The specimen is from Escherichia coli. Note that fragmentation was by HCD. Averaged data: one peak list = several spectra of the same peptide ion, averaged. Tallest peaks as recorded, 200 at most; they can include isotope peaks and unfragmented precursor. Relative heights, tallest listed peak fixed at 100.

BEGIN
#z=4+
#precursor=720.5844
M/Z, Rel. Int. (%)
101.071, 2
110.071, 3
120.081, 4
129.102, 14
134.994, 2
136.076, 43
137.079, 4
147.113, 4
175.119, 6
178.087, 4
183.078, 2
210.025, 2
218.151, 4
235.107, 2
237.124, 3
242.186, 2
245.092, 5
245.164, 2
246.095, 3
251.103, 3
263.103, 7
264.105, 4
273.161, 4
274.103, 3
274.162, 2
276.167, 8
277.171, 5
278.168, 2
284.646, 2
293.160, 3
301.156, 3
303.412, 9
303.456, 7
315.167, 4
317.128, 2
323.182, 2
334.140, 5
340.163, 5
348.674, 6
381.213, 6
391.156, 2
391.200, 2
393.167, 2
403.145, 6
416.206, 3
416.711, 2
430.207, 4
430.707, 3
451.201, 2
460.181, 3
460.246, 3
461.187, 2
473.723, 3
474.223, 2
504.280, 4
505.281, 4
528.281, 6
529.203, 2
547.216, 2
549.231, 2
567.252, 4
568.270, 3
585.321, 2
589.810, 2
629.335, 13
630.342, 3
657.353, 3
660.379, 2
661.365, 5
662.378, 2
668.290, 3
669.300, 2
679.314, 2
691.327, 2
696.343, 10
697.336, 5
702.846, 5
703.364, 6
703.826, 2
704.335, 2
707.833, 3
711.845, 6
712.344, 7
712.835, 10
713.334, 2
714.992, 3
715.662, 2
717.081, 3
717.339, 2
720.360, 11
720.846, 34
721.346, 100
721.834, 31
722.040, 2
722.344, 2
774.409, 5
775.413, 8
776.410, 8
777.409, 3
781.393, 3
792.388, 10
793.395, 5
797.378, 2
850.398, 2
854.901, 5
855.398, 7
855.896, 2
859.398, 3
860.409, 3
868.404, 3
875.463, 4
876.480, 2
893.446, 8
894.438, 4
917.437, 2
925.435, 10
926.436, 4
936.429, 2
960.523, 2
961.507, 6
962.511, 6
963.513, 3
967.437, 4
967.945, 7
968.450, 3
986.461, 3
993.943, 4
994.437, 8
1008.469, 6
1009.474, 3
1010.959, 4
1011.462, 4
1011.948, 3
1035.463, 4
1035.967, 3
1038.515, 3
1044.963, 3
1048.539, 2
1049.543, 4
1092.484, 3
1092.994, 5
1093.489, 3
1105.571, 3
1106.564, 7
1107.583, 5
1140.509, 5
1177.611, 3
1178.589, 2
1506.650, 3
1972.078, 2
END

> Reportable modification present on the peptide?
No, there is none to report.

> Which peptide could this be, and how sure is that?
KGHSSAQYSGEIKGYDYDTYTFYAK
Estimated confidence: very high, 99%

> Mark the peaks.
101.071 (Q immonium), 110.071 (H immonium), 120.081 (F immonium), 129.102 (y1-18), 136.076 (Y immonium), 137.079 (Y immonium isotope), 147.113 (y1), 218.151 (y2), 274.103 (int(SGE)), 284.646 (b6^2), 315.167 (y5^2), 323.182 (b3), 340.163 (b7-17^2), 348.674 (b7^2), 381.213 (y3), 430.207 (b8^2), 430.707 (b8^2 isotope), 473.723 (b9^2), 474.223 (b9^2 isotope), 528.281 (y4), 629.335 (y5), 630.342 (y5 isotope), 679.314 (b7-17), 696.343 (b7), 697.336 (b7 isotope), 792.388 (y6), 793.395 (y6 isotope), 797.378 (b15^2), 854.901 (b16^2), 855.398 (b16^2 isotope), 855.896 (b16^2 2nd isotope), 859.398 (b8), 860.409 (b8 isotope), 893.446 (y7), 894.438 (y7 isotope), 936.429 (b17^2), 967.437 (y16^2), 967.945 (y16^2 isotope), 968.450 (y16^2 2nd isotope), 993.943 (b18^2), 994.437 (b18^2 isotope), 1008.469 (y8), 1009.474 (y8 isotope), 1010.959 (y17^2), 1011.462 (y17^2 isotope), 1011.948 (y17^2 2nd isotope), 1035.463 (b19-18^2), 1035.967 (b19-18^2 isotope), 1092.484 (y18^2), 1092.994 (y18^2 isotope), 1093.489 (y18^2 2nd isotope), 1506.650 (y12)